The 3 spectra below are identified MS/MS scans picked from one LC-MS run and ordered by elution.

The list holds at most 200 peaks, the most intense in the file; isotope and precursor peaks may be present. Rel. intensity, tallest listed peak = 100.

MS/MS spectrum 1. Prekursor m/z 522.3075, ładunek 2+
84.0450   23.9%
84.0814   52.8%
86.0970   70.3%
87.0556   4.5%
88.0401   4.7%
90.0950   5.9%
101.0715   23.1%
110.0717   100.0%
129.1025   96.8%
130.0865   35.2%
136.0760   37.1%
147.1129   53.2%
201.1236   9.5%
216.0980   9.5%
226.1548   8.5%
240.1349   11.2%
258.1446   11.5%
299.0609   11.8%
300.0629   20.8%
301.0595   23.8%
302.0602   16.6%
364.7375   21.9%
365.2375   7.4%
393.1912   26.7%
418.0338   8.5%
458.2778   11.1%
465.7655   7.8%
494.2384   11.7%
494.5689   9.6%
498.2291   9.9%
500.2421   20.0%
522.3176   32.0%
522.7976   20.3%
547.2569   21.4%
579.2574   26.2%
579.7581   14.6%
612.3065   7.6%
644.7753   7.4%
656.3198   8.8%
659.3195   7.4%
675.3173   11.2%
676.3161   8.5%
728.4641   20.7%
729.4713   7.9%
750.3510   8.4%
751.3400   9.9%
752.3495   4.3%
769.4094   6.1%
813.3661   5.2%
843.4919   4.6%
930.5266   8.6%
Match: ISDPKDLKK
ID confidence: firm, 99%
Other contenders: -
Calculated mass: 1042.6023 Da; Precursor error: -1.7 ppm; Bonds covered: 6 of 8; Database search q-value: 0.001; Source protein: Protein disulfide-isomerase A5 (Pdia5, Q921X9)
Assigned peaks: imm(K-NH3) = 84.08 | imm(L/I) = 86.10 | imm(D) = 88.04 | y1-H2O = 129.10 | y1-NH3 = 130.09 | y1 = 147.11 | b2 = 201.12 | y6^2+ = 364.74 | y6^2+ M+1 = 365.24 | y8^2+ = 465.77 | b6 = 656.32 | y6 = 728.46 | y6 M+1 = 729.47 | b7 = 769.41 | y7 = 843.49 | y8 = 930.53

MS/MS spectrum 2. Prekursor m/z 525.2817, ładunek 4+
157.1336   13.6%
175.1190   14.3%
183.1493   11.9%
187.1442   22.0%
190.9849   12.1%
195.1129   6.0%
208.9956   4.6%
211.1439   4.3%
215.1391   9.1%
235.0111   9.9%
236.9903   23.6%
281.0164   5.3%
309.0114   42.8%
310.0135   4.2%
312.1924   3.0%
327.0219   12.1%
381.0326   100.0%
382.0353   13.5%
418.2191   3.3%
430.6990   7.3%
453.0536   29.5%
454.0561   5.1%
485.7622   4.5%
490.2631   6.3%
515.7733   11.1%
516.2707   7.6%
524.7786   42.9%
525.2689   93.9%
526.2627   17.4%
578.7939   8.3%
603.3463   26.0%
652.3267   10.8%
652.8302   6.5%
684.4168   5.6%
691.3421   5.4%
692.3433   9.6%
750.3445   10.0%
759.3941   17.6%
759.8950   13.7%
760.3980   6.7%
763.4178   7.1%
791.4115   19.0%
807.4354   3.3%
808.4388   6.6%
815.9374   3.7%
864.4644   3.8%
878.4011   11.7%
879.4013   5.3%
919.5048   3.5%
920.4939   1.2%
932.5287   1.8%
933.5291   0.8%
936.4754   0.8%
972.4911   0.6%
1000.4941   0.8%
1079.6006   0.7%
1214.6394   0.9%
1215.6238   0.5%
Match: ALGEPITLFGEGPAERRER
ID confidence: good, 90%
Other contenders: -
Calculated mass: 2097.0967 Da; Precursor error: +0.5 ppm; Bonds covered: 7 of 18; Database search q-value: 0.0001; Source protein: U4/U6 small nuclear ribonucleoprotein Prp4 (Prpf4, Q9DAW6)
Assigned peaks: a2 = 157.13 | y1 = 175.12 | y8^2+ = 485.76 | y10^2+ = 578.79 | y11^2+ = 652.33 | y11^2+ M+1 = 652.83 | y13^2+ = 759.39 | y13^2+ M+1 = 759.90 | y13^2+ M+2 = 760.40 | y14^2+ = 815.94 | y15^2+ = 864.46

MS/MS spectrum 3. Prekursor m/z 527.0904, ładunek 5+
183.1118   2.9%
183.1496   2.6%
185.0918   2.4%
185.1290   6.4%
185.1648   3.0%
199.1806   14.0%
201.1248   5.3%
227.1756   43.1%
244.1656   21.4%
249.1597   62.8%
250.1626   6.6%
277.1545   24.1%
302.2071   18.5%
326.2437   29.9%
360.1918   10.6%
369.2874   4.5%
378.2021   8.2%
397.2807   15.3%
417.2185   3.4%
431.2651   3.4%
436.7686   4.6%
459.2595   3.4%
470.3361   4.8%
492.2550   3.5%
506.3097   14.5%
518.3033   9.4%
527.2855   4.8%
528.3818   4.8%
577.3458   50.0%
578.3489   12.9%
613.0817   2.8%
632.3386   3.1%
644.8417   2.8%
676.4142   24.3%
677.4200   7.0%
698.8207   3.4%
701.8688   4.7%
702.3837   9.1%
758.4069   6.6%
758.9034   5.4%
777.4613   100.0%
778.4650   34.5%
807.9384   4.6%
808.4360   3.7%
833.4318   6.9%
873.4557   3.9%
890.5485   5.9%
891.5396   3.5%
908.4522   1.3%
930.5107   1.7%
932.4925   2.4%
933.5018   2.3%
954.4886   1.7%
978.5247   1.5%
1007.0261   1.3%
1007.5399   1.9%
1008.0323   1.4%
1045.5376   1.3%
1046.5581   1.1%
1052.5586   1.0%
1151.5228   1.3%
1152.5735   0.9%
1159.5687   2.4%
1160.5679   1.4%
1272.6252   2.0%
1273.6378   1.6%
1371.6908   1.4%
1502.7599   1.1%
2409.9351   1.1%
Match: AIPSLHGPLMVLNHVVRQDYFPK
ID confidence: good, 90%
Other contenders: -
Calculated mass: 2630.4155 Da; Precursor error: +0.0 ppm; Bonds covered: 10 of 22; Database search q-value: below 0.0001; Source protein: Ran GTPase-activating protein 1 (Rangap1, P46061)
Assigned peaks: b2 = 185.13 | y2 = 244.17 | y10^2+ = 644.84 | y11^2+ = 701.87 | y12^2+ = 758.41 | y12^2+ M+1 = 758.90 | y13^2+ = 807.94 | y13^2+ M+1 = 808.44 | y14^2+ = 873.46 | y16^2+ = 978.52 | y17^2+ = 1007.03 | y8 = 1052.56
Likely co-fragmented peptide: YLTVAAIFR (2+, m/z 527.31): b2 = 277.15 | b3 = 378.20 | y4 = 506.31 | y5 = 577.35 | y6 = 676.41 | y7 = 777.46 | y8 = 890.55

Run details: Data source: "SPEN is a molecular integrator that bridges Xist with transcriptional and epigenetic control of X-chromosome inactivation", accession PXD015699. Sample origin: Mus musculus. Recorded for this sample: material: nuclear extract; extract: GFP-trap immunoprecipitate. Digestion was done with trypsin. Spectra were recorded on Q Exactive HF-X using HCD fragmentation.